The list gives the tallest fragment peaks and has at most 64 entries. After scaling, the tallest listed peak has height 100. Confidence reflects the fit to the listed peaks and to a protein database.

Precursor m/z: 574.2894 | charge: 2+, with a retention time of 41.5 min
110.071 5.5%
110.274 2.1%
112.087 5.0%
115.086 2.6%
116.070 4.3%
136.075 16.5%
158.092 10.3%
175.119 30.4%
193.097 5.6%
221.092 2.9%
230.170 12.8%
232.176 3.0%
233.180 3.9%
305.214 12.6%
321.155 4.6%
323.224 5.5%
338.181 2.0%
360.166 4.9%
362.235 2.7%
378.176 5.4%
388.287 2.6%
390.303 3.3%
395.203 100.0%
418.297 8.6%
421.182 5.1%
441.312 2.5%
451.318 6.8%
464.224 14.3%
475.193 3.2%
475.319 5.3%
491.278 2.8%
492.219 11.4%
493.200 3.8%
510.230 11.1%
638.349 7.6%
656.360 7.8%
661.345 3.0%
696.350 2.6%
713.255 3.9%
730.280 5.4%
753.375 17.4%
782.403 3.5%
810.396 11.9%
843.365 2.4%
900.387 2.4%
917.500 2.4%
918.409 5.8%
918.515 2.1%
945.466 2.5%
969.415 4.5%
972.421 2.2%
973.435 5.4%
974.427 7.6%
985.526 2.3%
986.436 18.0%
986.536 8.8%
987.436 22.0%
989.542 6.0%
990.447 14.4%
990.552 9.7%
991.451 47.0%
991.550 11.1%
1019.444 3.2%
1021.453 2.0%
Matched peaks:
m/z 112.087: imm(R-NH3)
m/z 136.075: imm(Y)
m/z 158.092: y1-NH3
m/z 175.119: y1
m/z 193.097: int(GY-CO)
m/z 221.092: int(GY)
m/z 305.214: cleaved tag
m/z 321.155: y2-NH3
m/z 338.181: y2
m/z 378.176: y3-NH3
m/z 390.303: a1
m/z 395.203: y3
m/z 418.297: b1
m/z 475.319: b2
m/z 492.219: y4-H2O
m/z 493.200: y4-NH3
m/z 510.230: y4
m/z 638.349: b3
m/z 713.255: y6-NH3
m/z 730.280: y6
m/z 753.375: b4
m/z 782.403: a5
m/z 810.396: b5
Potential peptides: {"(tmtpro)-LGM(diox)DGYR": "probable"}
Modified residues: a TMTpro tag on the N-terminus and dioxidation on M3; Order not shown by the fragments: none

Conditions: Origin (species): Homo sapiens. Enzymatic digestion was performed using trypsin. Instrument: Orbitrap Exploris 480 (fragmentation by HCD).